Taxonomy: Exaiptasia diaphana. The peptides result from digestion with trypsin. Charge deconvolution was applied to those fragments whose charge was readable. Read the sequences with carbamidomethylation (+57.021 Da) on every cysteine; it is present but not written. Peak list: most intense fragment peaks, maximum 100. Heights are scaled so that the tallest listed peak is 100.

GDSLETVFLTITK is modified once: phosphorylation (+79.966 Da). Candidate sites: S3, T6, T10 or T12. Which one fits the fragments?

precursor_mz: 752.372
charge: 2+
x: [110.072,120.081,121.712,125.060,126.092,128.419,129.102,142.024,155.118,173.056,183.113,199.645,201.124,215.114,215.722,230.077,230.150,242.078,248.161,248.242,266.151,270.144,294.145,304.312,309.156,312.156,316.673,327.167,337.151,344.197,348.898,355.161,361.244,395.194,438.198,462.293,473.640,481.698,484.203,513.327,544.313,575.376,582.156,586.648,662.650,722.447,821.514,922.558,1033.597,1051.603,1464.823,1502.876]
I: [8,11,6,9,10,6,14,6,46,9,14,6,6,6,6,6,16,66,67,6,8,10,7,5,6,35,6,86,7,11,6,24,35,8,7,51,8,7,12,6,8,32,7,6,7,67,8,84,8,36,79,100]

S3 carries the modification: GDS[Phospho]LETVFLTITK. Looking at y8 at 922.558 and y9 at 1051.603, the match is with S3, not with T6. A fit to y4 at 462.293, y6 at 722.447 and y8 at 922.558 is obtained with S3 and not with T10. The ion evidence from y2 at 248.161, y6 at 722.447 and y8 at 922.558 matches a modified S3 and not a modification on T12.

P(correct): 99%
Matched peaks: 120.08: F immonium | 129.10: y1-H2O | 173.06: b2 | 183.11: int. TV-H2O | 201.12: int. TV | 230.15: y2-H2O | 242.08: b3-H3PO4 | 248.16: y2 | 355.16: b4-H3PO4 | 361.24: y3 | 462.29: y4 | 484.20: b5-H3PO4 | 575.38: y5 | 722.45: y6 | 821.51: y7 | 922.56: y8 | 1033.60: y9-H2O | 1051.60: y9